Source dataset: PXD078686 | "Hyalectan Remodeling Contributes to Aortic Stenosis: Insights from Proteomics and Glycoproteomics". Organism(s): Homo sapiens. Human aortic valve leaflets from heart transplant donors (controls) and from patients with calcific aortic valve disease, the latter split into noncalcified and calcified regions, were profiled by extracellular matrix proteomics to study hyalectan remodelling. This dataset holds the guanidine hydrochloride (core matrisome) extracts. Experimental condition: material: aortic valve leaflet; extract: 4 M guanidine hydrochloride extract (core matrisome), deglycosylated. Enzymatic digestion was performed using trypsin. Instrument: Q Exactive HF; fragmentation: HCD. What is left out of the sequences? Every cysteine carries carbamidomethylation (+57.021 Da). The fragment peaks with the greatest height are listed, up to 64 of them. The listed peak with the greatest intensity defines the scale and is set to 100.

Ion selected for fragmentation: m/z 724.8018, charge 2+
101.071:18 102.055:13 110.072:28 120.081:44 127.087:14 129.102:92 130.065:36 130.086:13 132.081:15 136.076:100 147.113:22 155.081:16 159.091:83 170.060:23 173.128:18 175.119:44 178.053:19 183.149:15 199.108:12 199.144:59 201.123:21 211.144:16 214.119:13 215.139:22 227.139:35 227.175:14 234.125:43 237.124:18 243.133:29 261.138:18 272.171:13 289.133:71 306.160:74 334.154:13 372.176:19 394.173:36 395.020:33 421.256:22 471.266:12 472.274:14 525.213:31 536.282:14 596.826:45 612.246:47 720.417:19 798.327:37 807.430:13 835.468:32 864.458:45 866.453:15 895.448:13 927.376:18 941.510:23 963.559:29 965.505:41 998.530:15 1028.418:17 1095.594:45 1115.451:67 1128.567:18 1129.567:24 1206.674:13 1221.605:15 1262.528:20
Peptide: WFSTEWSMCSK - very high, 99%
Molecular formula: C65H89N15O19S2; Precursor mass error: -0.7 ppm; Matched intensity: 33%; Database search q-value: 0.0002; Protein: Thrombospondin type-1 domain-containing protein 4 (THSD4, Q6ZMP0); Location: 916-926; Neutral mass: 1447.589 Da
Identified fragments:
101.071 18 n/a
102.055 13 imm E
110.072 28 n/a
120.081 44 imm F
127.087 14 n/a
129.102 92 y1-H2O
130.065 36 n/a
130.086 13 y1-NH3
132.081 15 n/a
136.076 100 n/a
147.113 22 y1
155.081 16 n/a
159.091 83 imm W
170.060 23 n/a
173.128 18 n/a
175.119 44 n/a
178.053 19 n/a
183.149 15 n/a
199.108 12 n/a
199.144 59 n/a
201.123 21 n/a
211.144 16 n/a
214.119 13 n/a
215.139 22 n/a
227.139 35 n/a
227.175 14 n/a
234.125 43 n/a
237.124 18 n/a
243.133 29 n/a
261.138 18 n/a
272.171 13 n/a
289.133 71 n/a
306.160 74 a2
334.154 13 b2
372.176 19 n/a
394.173 36 y3
395.020 33 n/a
421.256 22 n/a
471.266 12 n/a
472.274 14 n/a
525.213 31 y4
536.282 14 n/a
596.826 45 n/a
612.246 47 y5
720.417 19 n/a
798.327 37 y6
807.430 13 n/a
835.468 32 n/a
864.458 45 n/a
866.453 15 n/a
895.448 13 n/a
927.376 18 y7
941.510 23 n/a
963.559 29 n/a
965.505 41 n/a
998.530 15 n/a
1028.418 17 y8
1095.594 45 n/a
1115.451 67 y9
1128.567 18 n/a
1129.567 24 n/a
1206.674 13 n/a
1221.605 15 n/a
1262.528 20 y10
Probable second peptide in the scan: KMKPLDGSALYTGSALDFVR/3 at m/z 723.72, with y1 175.119, y3 421.256, y4 536.282, y8 864.458, y9 965.505, y10 1128.567